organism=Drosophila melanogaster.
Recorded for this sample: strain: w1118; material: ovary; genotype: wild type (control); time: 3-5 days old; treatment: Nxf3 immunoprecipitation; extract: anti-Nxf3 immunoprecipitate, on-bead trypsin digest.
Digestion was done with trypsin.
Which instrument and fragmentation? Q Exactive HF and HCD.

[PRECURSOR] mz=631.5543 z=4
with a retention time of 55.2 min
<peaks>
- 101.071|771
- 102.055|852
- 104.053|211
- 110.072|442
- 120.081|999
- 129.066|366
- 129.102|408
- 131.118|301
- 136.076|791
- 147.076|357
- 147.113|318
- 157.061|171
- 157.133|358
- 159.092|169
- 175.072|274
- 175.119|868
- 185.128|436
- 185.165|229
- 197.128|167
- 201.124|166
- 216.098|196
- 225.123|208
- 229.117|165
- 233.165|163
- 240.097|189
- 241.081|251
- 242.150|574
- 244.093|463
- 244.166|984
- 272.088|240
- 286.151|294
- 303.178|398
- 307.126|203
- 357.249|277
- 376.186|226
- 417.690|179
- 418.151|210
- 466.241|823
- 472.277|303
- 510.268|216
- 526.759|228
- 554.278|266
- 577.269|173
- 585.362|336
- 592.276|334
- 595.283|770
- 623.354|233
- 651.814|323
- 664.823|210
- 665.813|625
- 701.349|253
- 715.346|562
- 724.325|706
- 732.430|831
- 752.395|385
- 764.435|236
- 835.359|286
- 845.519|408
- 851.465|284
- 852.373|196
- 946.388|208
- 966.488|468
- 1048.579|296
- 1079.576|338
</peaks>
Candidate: LQQFFNHHMFVLEQEEYQR
Assignment confidence: firm
Could also be: n/a
Modifications: none | Precursor mass error: +3.2 ppm | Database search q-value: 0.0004 | Residues the ladder does not order: L1-Q2, Q3-H8, L12-Q14
Matched peaks: {"Q immonium": 101.071, "E immonium": 102.055, "M immonium": 104.053, "H immonium": 110.072, "F immonium": 120.081, "Y immonium": 136.076, "y1": 175.119, "b2-NH3": 225.123, "b2": 242.150, "y2-NH3": 286.151, "y2": 303.178, "y6-H2O(2+)": 417.690, "y3": 466.241, "b8(2+)": 526.759, "y4-H2O": 577.269, "b9(2+)": 592.276, "y4": 595.283, "b10(2+)": 665.813, "b11(2+)": 715.346, "y5": 724.325, "y6-NH3": 835.359}
Likely also present: LALDVEIATYR, charge 2, m/z 632.36; its peaks: b2 185.128, y4 510.268, y5 623.354, y6 752.395, y7 851.465, y8 966.488, y9 1079.576